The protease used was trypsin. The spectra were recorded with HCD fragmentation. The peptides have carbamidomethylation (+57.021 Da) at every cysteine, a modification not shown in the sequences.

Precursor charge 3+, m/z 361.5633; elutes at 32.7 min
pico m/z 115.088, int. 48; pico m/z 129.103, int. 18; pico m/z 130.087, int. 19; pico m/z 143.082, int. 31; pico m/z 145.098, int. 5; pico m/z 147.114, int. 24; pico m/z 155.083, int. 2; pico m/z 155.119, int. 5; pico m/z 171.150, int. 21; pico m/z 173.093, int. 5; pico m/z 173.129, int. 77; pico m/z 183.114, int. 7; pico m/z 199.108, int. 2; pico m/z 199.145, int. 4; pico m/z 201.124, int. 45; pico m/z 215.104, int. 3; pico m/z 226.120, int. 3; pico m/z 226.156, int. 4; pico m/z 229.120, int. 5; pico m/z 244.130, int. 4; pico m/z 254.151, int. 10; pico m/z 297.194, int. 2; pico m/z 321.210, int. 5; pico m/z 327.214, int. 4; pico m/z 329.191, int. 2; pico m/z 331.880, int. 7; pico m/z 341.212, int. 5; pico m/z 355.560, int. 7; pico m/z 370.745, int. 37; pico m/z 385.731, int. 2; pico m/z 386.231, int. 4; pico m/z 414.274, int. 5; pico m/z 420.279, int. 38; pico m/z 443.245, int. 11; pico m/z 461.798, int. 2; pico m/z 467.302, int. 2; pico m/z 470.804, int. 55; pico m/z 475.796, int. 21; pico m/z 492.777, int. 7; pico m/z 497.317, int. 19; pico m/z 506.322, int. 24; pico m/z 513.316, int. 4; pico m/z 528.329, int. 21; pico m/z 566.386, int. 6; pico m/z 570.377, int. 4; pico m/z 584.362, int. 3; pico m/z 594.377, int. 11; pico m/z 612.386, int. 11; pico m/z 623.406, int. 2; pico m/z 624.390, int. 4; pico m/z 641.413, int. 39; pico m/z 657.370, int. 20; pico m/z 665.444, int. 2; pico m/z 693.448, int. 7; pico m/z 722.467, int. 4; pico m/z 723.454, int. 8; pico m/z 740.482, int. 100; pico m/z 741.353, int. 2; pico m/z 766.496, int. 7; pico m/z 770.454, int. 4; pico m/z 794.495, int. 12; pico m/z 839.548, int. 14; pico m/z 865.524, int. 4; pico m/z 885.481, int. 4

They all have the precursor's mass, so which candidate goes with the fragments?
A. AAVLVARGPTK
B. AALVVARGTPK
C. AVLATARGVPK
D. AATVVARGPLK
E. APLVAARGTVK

D, sequence AATVVARGPLK. Ion matches (b and y): 4 for A, 4 for B, 2 for C, 13 for D and 2 for E.

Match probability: 99%
Matched peaks:
m/z 115.088: a2
m/z 129.103: y1-H2O
m/z 130.087: y1-NH3
m/z 143.082: b2
m/z 145.098: internal AT-CO
m/z 147.114: y1
m/z 155.083: internal GP
m/z 171.150: internal VV-CO
m/z 173.093: internal AT
m/z 173.129: internal TV-CO
m/z 183.114: internal TV-H2O
m/z 199.145: internal VV
m/z 201.124: internal TV
m/z 226.120: b3-H2O
m/z 244.130: b3
m/z 321.210: y6 2+
m/z 327.214: internal VAR
m/z 355.560: precursor-H2O 3+
m/z 370.745: y7 2+
m/z 414.274: y4
m/z 420.279: y8 2+
m/z 461.798: y9-H2O 2+
m/z 470.804: y9 2+
m/z 497.317: y10-H2O 2+
m/z 506.322: y10 2+
m/z 570.377: y5
m/z 624.390: y6-NH3
m/z 641.413: y6
m/z 723.454: y7-NH3
m/z 740.482: y7
m/z 839.548: y8